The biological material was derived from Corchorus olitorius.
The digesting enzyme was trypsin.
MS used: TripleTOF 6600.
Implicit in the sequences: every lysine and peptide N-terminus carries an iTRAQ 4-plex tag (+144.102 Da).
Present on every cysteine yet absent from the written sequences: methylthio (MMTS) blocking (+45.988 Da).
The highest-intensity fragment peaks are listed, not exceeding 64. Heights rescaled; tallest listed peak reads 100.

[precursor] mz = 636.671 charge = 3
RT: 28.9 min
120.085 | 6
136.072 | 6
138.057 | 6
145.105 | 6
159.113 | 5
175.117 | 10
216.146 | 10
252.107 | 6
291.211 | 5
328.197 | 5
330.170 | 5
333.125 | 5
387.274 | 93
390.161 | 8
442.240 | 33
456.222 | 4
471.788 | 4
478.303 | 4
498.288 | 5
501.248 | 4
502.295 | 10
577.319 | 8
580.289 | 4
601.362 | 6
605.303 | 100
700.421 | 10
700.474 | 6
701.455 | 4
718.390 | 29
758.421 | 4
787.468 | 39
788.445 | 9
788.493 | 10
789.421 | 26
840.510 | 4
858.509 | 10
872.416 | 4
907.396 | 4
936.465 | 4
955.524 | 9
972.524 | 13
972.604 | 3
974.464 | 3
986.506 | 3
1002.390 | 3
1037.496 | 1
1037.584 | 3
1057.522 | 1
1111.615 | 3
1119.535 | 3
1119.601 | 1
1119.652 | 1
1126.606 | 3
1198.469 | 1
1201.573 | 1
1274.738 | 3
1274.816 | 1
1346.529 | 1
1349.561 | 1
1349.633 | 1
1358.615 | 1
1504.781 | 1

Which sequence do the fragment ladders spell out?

The precursor, m/z 636.671 with charge state 3+, has neutral mass 1906.991 Da.

The y series goes from the C-terminus, and its starting value is water plus a proton (19.018):
y1 175.117: +156.099 = R
y3 387.274: +212.157 = a gap that fits L/I + V (order open)
y4 502.295: +115.021 = D
y5 601.362: +99.067 = V
y6 700.421: +99.059 = V
y7 787.468: +87.047 = S
y8 858.509: +71.041 = A
y10 1119.601: +261.092 = a gap that fits F + N, or M(+15.99) + N (order open)
The gap from the last y ion to the whole peptide (MH+) is 788.40, which corresponds to a gap, not read here

b ladder as read from the N-terminus, with a proton (1.007) as the base:
b1 216.146: +215.139 = A with the terminal +144.10
b3 442.240: +226.094 = a gap that fits E + P (order open)
b4 605.303: +163.063 = Y
b5 718.390: +113.087 = L/I
b6 789.421: +71.031 = A
b7 936.465: +147.044 = M(+15.99)

b 936.465 plus y 858.509 differs from the neutral mass plus two protons by 114.03 = N

Together the steps give A[226.094 Da]YLAM[+15.9949]NASVVD[212.157 Da]R, with each open stretch written as its mass. L = Leu or Ile.

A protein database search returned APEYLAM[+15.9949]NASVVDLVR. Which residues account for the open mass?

226.094: PE, 226.095 by calculation
212.157: LV, 212.152 by calculation
The whole peptide comes to 1906.994 Da, against 1906.991 measured.

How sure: confident, 99%
Peak assignments:
m/z 605.303: b4+
m/z 387.274: y3+
m/z 787.468: y7+
m/z 442.240: b3+
m/z 718.390: b5+
m/z 789.421: b6+
m/z 972.524: y9+
m/z 216.146: b1+
m/z 858.509: y8+
m/z 700.421: y6+
m/z 175.117: y1+
m/z 502.295: y4+
m/z 955.524: y9-NH3+
m/z 390.161: internal-PEY
m/z 145.105: whole tag
m/z 601.362: y5+
m/z 333.125: internal-AM[+15.9949]N
m/z 840.510: y8-H2O+
m/z 936.465: b7+
m/z 986.506: b8-CH4SO+
m/z 1126.606: y11-CH4SO+
m/z 1119.601: y10+